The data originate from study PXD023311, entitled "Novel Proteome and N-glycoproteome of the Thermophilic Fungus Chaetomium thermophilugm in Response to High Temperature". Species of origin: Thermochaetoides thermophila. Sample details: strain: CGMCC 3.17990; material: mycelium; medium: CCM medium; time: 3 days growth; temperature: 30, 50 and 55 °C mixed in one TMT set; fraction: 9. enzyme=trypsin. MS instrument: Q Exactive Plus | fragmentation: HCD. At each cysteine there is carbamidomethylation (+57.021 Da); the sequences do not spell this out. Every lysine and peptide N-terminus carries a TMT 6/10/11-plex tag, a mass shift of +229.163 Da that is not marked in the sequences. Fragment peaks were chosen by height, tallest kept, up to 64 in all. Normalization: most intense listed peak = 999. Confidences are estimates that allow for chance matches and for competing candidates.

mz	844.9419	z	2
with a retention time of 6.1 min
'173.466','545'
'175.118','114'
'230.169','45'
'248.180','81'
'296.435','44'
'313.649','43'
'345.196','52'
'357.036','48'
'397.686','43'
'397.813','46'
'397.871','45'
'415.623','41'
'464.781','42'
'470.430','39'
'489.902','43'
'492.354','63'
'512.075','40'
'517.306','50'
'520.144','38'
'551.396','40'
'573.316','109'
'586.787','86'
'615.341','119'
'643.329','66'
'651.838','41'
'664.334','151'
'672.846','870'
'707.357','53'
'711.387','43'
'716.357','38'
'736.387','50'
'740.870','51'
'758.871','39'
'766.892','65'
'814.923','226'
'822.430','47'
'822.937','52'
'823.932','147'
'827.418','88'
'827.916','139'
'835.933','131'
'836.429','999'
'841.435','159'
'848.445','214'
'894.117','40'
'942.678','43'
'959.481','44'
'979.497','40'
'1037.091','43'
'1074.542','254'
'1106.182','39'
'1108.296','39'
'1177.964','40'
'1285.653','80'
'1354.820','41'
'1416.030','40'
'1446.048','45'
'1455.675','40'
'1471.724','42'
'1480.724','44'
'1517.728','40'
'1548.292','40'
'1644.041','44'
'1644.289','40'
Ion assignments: y1 +R (175.118) | y4 +LQT (517.306) | y6 +GH (711.387) | y7 +H (848.445) | y9 +PE (1074.542) | y11^2 +NR (672.846) | b1 +D (345.196) | b3 +NR (615.341) | b5 +PE (841.435) | b8^2 +HGH (586.787) | b9 +L (1285.653) | b9^2 (643.329) | b10^2 +Q (707.357) | y8-H2O (959.481) | y11-NH3^2 (664.334) | parent-H2O^2 (835.933) | parent-NH3^2 (836.429) | intact tag (230.169)
Putative peptide: DNRPEHGHLQTR (confidence 99%)
Precursor error: -0.8 ppm; Explained intensity: 54%; Bond coverage: 8 of 11; Species: Chaetomium thermophilum; Measured neutral mass: 1687.869 Da